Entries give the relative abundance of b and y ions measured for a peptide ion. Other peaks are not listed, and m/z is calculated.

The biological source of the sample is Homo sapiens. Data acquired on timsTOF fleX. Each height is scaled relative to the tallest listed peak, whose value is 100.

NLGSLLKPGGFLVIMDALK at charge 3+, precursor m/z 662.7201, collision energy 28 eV
228.134 <49> b2
285.156 <38> b3
372.188 <55> b4
446.261 <38> y4
525.307 <6> y9^2
542.811 <29> b11^2
577.301 <21> y5
582.328 <38> y11^2
599.353 <19> b12^2
630.855 <45> y12^2
648.887 <52> b13^2
690.385 <49> y6
694.902 <59> y13^2
726.451 <31> b7
751.444 <49> y14^2
789.454 <24> y7
807.986 <5> y15^2
851.502 <28> y16^2
880.013 <100> y17^2
880.525 <29> b9
902.538 <24> y8
1260.702 <29> y12

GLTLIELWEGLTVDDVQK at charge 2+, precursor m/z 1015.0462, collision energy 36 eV
604.294 <100> y5
703.362 <81> y6
740.455 <26> b7
804.410 <81> y7
974.515 <46> y9
1055.577 <62> b9
1103.558 <58> y10
1289.637 <43> y11

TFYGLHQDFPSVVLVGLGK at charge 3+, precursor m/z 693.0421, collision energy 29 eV
249.123 <45> b2
343.234 <86> y7^2
473.308 <77> y5
481.722 <34> b8^2
484.811 <85> y10^2
555.256 <40> b9^2
586.392 <50> y6
603.783 <55> b10^2
647.299 <62> b11^2
685.461 <48> y7
746.367 <64> b13^2
748.417 <45> y14^2
784.529 <43> y8
802.909 <53> b14^2
833.470 <32> y16^2
871.561 <33> y9
915.001 <100> y17^2
962.437 <29> b8
968.614 <62> y10
988.536 <47> y18^2
1109.505 <35> b9
1358.768 <15> y13
1392.658 <22> b12

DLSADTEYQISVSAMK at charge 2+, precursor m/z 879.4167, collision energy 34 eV
229.118 <100> b2
278.153 <63> y2
316.150 <72> b3
349.190 <66> y3
387.187 <35> b4
436.222 <64> y4
502.214 <90> b5
603.262 <45> b6
622.323 <92> y6
732.305 <23> b7
735.407 <59> y7
863.466 <49> y8
895.368 <58> b8
1023.427 <31> b9
1026.529 <51> y9
1136.511 <60> b10
1155.571 <27> y10
1223.543 <41> b11
1256.619 <37> y11
1371.646 <29> y12
1442.683 <61> y13
1529.715 <42> y14

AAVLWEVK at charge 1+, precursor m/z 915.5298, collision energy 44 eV
355.234 <45> b4
541.313 <63> b5
561.303 <44> y4
670.356 <61> b6
674.387 <58> y5
769.424 <100> b7
844.493 <40> y7

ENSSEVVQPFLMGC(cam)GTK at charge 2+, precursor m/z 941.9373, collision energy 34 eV
522.234 <100> y5
547.199 <67> b5
646.268 <98> b6
653.275 <66> y6
745.336 <33> b7
873.395 <20> b8
1010.480 <26> y9
1237.607 <57> y11

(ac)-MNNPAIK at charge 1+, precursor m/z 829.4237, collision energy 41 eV
402.144 <87> b3
428.287 <100> y4
499.197 <74> b4
570.234 <83> b5
656.373 <67> y6
683.318 <75> b6

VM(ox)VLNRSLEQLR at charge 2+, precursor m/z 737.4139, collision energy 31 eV
346.180 <100> b3
545.304 <80> y4
573.307 <20> b5
658.388 <68> y5
729.408 <76> b6
745.420 <48> y6
816.440 <84> b7
901.521 <22> y7
929.524 <45> b8
1015.564 <54> y8

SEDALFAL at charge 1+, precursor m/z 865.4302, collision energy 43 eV
217.082 <47> b2
332.109 <45> b3
350.207 <34> y3
403.146 <46> b4
463.292 <41> y4
516.230 <100> b5
663.298 <33> b6
734.336 <80> b7

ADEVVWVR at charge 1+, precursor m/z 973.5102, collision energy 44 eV
415.182 <88> b4
460.267 <37> y3
514.251 <93> b5
559.335 <94> y4
658.404 <82> y5
700.330 <100> b6
787.446 <41> y6
799.398 <13> b7

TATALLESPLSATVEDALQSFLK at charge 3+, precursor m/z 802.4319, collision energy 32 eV
458.261 <59> b5
575.311 <55> y10^2
700.388 <45> b7
735.440 <46> y6
787.420 <41> b8
853.454 <100> y16^2
921.504 <41> y8
1050.547 <54> y9
1149.615 <8> y10
1250.663 <32> y11

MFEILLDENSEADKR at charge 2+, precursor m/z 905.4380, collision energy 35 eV
521.243 <100> b4
634.327 <62> b5
1063.465 <86> y9
1289.633 <61> y11
1392.635 <28> b12

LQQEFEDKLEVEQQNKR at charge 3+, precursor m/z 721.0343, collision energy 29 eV
636.357 <100> y10^2
646.320 <90> b5
673.374 <46> y5
680.343 <70> b11^2
758.392 <84> y12^2
802.417 <30> y6
831.926 <54> y13^2
896.447 <97> y14^2
901.485 <65> y7
960.477 <62> y15^2
1143.612 <31> y9